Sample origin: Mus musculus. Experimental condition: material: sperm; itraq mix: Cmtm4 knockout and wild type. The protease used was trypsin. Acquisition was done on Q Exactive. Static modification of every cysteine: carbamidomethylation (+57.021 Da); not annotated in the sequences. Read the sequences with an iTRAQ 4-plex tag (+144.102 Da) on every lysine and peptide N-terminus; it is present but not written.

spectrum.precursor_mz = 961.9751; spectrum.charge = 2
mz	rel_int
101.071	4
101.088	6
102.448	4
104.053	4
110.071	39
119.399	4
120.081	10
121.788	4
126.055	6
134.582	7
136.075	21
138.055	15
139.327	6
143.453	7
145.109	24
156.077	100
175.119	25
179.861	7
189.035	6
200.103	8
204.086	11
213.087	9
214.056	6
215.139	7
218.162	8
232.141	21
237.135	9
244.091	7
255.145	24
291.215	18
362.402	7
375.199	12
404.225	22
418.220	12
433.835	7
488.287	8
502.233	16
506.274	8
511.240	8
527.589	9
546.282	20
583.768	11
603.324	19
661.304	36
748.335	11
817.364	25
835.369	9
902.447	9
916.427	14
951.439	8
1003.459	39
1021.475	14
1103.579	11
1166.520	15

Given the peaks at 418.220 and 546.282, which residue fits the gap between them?
Delta = 128.062; match: glutamine (Q) (residue mass 128.059).

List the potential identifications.
SWQDSSVSYAAGALTVH (99%)

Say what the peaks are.
imm Q 101.071
imm H 110.071
imm Y 136.075
intact tag 145.109
y1 156.077
int AAG 200.103
int LT 215.139
b1 232.141
y2-H2O 237.135
int QD 244.091
y2 255.145
b2 418.220
b3 546.282
b4 661.304
b5 748.335
b6-H2O 817.364
b6 835.369
b7-H2O 916.427
b8-H2O 1003.459
b8 1021.475
b9-H2O 1166.520